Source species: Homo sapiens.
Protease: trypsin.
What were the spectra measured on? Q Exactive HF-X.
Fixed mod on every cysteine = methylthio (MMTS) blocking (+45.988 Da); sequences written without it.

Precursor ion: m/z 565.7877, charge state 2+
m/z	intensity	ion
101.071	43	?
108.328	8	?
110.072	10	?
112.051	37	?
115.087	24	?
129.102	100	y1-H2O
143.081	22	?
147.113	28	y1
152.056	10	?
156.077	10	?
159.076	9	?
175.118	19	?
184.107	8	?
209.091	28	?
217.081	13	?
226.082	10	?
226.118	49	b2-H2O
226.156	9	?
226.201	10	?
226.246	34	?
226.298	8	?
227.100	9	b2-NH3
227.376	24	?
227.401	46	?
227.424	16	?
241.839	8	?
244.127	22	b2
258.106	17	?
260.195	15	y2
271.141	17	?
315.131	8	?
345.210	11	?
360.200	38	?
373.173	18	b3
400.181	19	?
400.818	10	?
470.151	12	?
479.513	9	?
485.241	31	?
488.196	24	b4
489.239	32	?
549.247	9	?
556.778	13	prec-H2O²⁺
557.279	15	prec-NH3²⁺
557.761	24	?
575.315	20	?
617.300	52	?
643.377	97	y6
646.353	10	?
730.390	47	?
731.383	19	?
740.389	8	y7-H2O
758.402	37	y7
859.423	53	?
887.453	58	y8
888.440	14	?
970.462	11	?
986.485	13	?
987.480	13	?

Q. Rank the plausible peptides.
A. DKEDPNTALK (prob. 0.90)

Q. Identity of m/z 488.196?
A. Ion b4 is the peak at m/z 488.196: the first 4 residues (DKED), charge 1+.

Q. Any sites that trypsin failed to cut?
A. 1, after K2.

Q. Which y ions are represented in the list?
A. y1, y2, y6, y7 and y8.